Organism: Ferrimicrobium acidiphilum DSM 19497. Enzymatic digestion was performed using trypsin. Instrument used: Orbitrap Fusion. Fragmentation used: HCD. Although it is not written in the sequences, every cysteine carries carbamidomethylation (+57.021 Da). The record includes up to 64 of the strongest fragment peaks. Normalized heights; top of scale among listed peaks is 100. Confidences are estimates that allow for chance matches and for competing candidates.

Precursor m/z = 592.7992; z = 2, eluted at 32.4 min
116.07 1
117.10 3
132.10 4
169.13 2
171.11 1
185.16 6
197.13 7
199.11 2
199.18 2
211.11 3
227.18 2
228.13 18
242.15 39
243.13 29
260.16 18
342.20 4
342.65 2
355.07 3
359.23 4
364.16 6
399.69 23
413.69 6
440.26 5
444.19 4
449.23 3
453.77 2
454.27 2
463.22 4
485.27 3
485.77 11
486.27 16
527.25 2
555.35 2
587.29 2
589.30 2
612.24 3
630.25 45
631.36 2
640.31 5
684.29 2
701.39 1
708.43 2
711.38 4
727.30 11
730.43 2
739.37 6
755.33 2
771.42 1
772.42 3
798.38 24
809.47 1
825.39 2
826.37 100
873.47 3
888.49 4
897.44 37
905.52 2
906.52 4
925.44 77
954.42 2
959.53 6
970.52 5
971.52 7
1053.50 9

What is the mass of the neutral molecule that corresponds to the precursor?
It comes to 1183.584 Da, via (m/z − 1.00728) × 2.

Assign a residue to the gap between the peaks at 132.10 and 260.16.
Peak-to-peak difference 128.06; matches glutamine (Q), residue mass 128.06.

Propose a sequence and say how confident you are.
1. ADDRGDPVVQL, 99%

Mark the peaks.
826.37 b8 | 925.44 b9 | 630.25 b6 | 242.15 y2-H2O | 897.44 a9 | 243.13 y2-NH3 | 798.38 a8 | 260.16 y2 | 228.13 internal VQ | 727.30 b7 | 1053.50 b10 | 197.13 internal PV | 413.69 b8^2 | 364.16 b7^2 | 463.22 b9^2 | 444.19 internal DDRG | 359.23 y3 | 132.10 y1 | 342.20 y3-NH3 | 612.24 b6-H2O | 169.13 internal PV-CO | 527.25 b10^2 | 555.35 y5

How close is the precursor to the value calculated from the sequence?
Error in ppm: +0.4 (calculated m/z 592.7989).

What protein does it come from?
L-lysine--8-amino-7-oxononanoate transaminase (bioK1, A0A0D8FYE0), residues 414 to 424.

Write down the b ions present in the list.
b6, b7, b8, b9 and b10.

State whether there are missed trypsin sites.
1 left uncut: after R4.